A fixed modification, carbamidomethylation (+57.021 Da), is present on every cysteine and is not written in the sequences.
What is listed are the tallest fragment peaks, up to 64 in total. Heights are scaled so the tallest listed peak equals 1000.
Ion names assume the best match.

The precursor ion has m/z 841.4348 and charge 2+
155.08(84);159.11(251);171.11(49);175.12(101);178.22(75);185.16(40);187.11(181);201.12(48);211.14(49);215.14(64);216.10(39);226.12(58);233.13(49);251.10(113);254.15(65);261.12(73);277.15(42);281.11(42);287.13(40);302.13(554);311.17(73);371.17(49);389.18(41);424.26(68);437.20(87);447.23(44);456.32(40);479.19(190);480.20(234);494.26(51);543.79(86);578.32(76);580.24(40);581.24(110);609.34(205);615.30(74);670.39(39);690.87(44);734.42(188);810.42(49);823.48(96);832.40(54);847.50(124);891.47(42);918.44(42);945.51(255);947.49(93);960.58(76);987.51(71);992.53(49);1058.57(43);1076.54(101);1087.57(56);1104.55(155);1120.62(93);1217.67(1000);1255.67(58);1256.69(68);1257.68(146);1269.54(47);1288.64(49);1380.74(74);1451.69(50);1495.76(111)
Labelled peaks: 578.32 = y5 | 734.42 = y6 | 847.50 = y7 | 424.26 = y7^2 | 960.58 = y8 | 1120.62 = y9 | 1217.67 = y10 | 609.34 = y10^2 | 1380.74 = y11 | 690.87 = y11^2 | 1495.76 = y12 | 187.11 = b2 | 302.13 = b3 | 1104.55 = b9 | 1288.64 = b11 | 1451.69 = b12 | 159.11 = a2 | 233.13 = internal YP-CO | 251.10 = internal SY | 261.12 = internal YP | 371.17 = internal PCL | 447.23 = internal PSYV
Proposed peptide: SVDYPCLLRPSYVL
How sure: firm, 99%
Other contenders: none
Modified residues: only the fixed ones
Calculated monoisotopic mass: 1680.8545 Da
Explained intensity: 54%
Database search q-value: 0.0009
Taxon: Homo sapiens
Precursor neutral mass: 1680.855 Da
Cleavage: one end was not made by the enzyme
Order not fixed by the main ion series: S1-V2, P10-S11, V13-L14

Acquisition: Origin (species): Homo sapiens. Proteins were subjected to digestion with trypsin. Instrument: Orbitrap Fusion Lumos (fragmentation by HCD).